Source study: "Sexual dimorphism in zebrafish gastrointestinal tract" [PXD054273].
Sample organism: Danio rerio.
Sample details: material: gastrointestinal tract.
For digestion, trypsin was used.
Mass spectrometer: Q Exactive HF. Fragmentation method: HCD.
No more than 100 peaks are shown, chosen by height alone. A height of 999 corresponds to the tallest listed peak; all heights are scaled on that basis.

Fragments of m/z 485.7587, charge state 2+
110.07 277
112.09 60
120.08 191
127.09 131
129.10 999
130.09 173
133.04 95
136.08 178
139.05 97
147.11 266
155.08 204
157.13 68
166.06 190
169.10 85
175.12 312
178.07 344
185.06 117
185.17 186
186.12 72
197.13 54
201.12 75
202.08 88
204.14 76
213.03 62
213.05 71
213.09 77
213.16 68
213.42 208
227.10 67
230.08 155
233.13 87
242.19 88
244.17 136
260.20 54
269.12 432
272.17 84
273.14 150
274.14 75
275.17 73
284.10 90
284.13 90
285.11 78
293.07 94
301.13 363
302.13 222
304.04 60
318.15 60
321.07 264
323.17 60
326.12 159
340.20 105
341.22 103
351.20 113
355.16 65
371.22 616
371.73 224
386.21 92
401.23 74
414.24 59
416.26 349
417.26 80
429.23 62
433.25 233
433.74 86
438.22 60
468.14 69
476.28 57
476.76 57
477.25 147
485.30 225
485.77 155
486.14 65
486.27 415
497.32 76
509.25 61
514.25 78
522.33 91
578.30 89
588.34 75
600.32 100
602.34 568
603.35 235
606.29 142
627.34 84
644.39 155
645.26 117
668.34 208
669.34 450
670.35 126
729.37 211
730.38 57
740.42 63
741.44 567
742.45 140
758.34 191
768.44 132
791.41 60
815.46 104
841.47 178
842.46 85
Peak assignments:
147.11	y1
244.17	y2
341.22	y3
497.32	y4
644.39	y5
741.44	y6
371.22	y6++
230.08	b2
129.10	y1-H2O
130.09	y1-NH3
213.05	b2-NH3
202.08	a2
477.25	prec-NH3++
112.09	imm(R-NH3)
120.08	imm(F)
371.73	y6++ M+1
742.45	y6 M+1
Best hit: DNPFRPPK
How sure: 0.99
Modifications: none
Molecular formula: C44H67N13O12
Precursor mass error: -0.4 ppm
Explained intensity: 27%
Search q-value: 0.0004
Source protein: Guanine nucleotide-binding protein subunit gamma (si:ch211-286b5.5, R4GE45)
Taxon: Danio rerio
Precursor neutral mass: 969.503 Da